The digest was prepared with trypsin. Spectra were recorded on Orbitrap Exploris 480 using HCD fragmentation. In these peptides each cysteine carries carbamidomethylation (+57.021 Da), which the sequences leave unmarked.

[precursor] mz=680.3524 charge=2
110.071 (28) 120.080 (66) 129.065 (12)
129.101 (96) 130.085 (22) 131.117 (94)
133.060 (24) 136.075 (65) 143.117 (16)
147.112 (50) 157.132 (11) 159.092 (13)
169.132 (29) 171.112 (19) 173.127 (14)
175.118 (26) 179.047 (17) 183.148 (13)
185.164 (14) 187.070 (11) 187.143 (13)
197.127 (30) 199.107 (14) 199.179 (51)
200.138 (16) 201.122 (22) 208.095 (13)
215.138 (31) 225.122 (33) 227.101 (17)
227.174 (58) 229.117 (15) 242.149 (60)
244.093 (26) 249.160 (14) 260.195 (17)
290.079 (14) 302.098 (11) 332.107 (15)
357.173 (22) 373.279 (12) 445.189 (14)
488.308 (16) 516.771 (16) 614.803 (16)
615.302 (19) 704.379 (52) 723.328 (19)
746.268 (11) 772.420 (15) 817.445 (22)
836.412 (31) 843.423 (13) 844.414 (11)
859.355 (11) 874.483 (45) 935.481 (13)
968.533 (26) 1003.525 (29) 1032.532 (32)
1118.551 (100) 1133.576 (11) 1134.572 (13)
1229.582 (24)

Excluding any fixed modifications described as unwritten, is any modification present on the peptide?
Negative.

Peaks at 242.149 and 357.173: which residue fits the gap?
The residue mass of aspartate (D) is 115.027, which matches the gap of 115.024.

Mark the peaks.
mz,ion
1118.551,y10
129.101,y1-H2O
242.149,b2
704.379,y6
147.112,y1
874.483,y8
225.122,b2-NH3
1003.525,y9
1229.582,y11-NH3
130.085,y1-NH3
357.173,b3
615.302,y11-H2O++ isotope
260.195,y2
614.803,y11-H2O++
488.308,y4
332.107,int(SED)
445.189,int(ISED)
373.279,y3
302.098,int(DEG)

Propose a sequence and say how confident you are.
LQDEGISEDLIK
Confidence: 99%

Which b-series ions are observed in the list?
b2 and b3.

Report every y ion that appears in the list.
y1, y2, y3, y4, y6, y8, y9 and y10.

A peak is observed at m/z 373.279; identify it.
For m/z 373.279, the assignment is y3: the last 3 residues (LIK), charge 1+.